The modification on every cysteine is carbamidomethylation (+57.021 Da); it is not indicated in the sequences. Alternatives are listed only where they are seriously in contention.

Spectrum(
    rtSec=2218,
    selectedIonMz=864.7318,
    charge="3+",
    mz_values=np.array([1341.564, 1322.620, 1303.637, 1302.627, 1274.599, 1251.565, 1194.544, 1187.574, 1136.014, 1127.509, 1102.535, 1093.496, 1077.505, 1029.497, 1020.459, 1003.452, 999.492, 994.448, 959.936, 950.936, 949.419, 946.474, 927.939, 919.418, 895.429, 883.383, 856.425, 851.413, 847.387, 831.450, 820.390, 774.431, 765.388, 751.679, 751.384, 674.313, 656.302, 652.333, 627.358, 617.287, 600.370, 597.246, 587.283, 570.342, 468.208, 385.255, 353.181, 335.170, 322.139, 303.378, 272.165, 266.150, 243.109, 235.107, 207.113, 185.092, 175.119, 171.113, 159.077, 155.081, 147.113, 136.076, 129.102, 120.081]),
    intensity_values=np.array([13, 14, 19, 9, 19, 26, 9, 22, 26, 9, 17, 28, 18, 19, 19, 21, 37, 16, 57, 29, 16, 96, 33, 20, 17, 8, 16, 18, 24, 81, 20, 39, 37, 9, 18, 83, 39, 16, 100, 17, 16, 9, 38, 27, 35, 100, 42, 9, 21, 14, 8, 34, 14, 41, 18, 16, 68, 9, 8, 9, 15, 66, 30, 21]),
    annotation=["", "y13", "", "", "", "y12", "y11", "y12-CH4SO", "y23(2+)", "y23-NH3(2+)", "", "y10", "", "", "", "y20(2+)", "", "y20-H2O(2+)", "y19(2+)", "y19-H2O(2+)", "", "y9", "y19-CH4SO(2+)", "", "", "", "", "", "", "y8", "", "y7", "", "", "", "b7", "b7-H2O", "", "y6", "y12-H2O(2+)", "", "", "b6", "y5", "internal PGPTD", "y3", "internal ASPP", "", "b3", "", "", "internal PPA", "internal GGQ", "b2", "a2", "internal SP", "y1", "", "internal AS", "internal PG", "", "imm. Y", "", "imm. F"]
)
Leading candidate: YASPPASPGPTDEAGTM[Oxidation]N[Deamidated]GFGGQPIR
Reliability: almost certain
Modifications: oxidation on M17 and deamidation on N18
Formula: C111H166N30O40S
Matched intensity: 72%
Backbone bonds with an ion: 15 of 25
Neutral mass: 2591.174 Da
Residues whose order the peaks leave open: Y1-A2, P4-A6, P8-E13, G22-Q23, P24-I25

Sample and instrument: Enzyme: trypsin. Fragmentation used: HCD.